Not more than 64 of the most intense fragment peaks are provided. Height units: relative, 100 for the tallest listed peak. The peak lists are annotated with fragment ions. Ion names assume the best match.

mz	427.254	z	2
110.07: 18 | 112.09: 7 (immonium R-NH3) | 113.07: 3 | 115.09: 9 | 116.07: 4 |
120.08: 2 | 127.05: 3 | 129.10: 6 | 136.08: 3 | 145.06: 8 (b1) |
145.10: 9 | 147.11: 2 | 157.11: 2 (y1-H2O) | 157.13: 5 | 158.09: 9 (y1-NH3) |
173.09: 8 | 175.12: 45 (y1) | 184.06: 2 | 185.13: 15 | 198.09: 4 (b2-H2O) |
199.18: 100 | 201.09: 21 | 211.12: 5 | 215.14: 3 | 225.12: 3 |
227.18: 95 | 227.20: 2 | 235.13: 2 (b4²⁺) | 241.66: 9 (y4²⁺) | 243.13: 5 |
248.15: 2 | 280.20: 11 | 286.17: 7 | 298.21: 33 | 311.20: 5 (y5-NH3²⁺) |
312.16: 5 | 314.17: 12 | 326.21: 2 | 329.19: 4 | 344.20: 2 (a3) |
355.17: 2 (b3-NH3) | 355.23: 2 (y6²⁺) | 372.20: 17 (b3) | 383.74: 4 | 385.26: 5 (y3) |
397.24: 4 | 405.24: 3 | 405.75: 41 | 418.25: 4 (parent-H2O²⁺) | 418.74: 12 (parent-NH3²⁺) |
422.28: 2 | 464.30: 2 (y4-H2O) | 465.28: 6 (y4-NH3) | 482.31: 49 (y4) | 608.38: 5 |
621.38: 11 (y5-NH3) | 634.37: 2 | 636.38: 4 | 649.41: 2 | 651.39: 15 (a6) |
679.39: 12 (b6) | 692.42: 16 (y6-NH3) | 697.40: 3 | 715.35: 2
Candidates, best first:
* [Carbamyl]-TARPPLR, fairly high, 90%
Calculated monoisotopic mass: 852.4930 Da; Intensity explained: 34%; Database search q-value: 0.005; Measured neutral mass: 852.493 Da; Order not fixed by the main ion series: A2-R3, P5-L6

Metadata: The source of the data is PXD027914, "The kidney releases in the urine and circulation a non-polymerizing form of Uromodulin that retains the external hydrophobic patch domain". Sampled organism(s): Homo sapiens. Conditions of this sample: material: urine; method: Orbitrap Exploris 480, FAIMS 3 compensation voltages, 180 min gradient. For digestion, trypsin was used. Note that fragmentation was by HCD.